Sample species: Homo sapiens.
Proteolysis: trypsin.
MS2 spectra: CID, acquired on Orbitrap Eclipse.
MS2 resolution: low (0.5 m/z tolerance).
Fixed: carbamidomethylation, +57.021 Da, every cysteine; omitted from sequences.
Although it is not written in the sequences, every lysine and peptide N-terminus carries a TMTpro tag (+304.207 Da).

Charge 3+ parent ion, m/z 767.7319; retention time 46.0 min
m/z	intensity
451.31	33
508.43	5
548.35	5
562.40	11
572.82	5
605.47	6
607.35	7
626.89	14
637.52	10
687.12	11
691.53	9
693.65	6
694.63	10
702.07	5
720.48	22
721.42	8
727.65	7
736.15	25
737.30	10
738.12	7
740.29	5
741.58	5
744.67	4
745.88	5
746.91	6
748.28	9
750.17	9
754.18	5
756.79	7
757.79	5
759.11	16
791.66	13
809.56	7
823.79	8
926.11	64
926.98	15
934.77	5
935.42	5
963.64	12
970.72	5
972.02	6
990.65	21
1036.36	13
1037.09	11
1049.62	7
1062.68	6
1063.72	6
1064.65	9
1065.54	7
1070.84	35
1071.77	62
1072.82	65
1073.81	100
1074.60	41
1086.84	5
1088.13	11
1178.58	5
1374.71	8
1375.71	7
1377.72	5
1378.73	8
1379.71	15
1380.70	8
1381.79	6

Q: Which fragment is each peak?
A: 926.11 b14++; 451.31 y1+; 720.48 y4+ or b4+; 626.89 y8++; 1036.36 y6+; 791.66 y11++ or b11++; 963.64 y14++; 562.40 y7++; 748.28 y10++; 691.53 y9++; 1049.62 b7+; 607.35 b3+; 605.47 y3-H2O+; 1178.58 b8+; 508.43 a2+; 548.35 y2-H2O+

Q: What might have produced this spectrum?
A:
  ACALSIEESCRPGDK - 99%